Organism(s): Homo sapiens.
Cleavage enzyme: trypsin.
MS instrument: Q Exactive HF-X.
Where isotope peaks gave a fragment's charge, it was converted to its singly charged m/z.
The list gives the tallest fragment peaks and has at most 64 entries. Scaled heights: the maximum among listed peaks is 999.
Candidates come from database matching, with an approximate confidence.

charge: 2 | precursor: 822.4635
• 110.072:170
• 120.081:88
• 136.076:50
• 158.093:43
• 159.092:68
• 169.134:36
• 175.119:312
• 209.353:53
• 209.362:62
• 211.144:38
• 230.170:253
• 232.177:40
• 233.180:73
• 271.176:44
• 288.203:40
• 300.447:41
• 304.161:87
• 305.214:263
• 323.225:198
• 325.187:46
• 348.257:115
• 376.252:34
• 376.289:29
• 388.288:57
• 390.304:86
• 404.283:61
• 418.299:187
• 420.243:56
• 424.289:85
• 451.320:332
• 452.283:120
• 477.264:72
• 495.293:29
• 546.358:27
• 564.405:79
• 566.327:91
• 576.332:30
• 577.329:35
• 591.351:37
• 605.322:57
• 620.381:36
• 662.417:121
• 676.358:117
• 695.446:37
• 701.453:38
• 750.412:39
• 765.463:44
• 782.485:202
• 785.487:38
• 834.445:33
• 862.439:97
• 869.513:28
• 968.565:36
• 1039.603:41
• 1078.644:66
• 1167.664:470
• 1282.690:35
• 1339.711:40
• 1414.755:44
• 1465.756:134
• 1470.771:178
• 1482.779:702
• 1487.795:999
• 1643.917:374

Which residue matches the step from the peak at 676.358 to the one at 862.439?
The gap amounts to 186.081; the matching residue is tryptophan (W) at residue mass 186.079.

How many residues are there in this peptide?
The peptide is 13 residues long.

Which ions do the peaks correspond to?
* 175.12 = y1
* 288.20 = y2
* 782.49 = y7
* 968.57 = y8
* 1039.60 = y9
* 1167.66 = y11
* 1282.69 = y12
* 477.26 = b2
* 605.32 = b4
* 676.36 = b5
* 862.44 = b6
* 158.09 = y1-NH3
* 271.18 = y2-NH3
* 765.46 = y7-NH3
* 577.33 = a4
* 834.45 = a6
* 1643.92 = p
* 325.19 = int(PVQ)
* 495.29 = int(PVQGL)
* 159.09 = immonium W
* 305.21 = whole tag

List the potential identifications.
(tmtpro)-GDGAAWPVQGLIR, 99%